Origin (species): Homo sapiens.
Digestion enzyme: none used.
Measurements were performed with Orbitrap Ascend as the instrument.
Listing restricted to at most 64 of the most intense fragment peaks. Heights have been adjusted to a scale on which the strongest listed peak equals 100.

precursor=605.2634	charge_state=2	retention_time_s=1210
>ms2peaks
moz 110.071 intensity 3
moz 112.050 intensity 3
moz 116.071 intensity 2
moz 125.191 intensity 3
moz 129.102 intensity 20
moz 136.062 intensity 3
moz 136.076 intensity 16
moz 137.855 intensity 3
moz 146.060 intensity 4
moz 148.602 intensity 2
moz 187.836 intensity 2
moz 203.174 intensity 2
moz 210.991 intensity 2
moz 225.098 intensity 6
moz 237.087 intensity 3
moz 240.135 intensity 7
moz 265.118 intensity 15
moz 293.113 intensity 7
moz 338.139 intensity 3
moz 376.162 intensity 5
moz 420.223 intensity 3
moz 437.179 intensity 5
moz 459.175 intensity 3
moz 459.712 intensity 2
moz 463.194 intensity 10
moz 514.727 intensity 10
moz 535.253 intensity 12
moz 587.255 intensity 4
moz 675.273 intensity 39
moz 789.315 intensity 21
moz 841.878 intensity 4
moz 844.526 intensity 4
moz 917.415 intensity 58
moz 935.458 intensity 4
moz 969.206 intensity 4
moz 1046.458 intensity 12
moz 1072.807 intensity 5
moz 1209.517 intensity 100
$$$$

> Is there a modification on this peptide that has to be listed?
No, none.

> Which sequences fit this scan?
YEKNPDSHGY
Confidence in the match: 99%

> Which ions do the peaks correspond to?
m/z 110.07: immonium H
m/z 136.08: immonium Y
m/z 225.10: int. SH
m/z 265.12: a2
m/z 293.11: b2
m/z 338.14: y6^2+
m/z 376.16: y3
m/z 437.18: int. PDSH
m/z 463.19: y4
m/z 514.73: b9^2+
m/z 535.25: b4
m/z 675.27: y6
m/z 789.32: y7
m/z 917.42: y8
m/z 1046.46: y9
m/z 1209.52: p

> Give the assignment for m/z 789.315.
Peak m/z 789.315 -> y7: the last 7 residues (NPDSHGY), charge 1+.

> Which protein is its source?
NADH dehydrogenase [ubiquinone] 1 beta subcomplex subunit 11, mitochondrial (NDUFB11, Q9NX14), residues 67 to 76.

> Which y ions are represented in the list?
y3, y4, y6, y7, y8 and y9.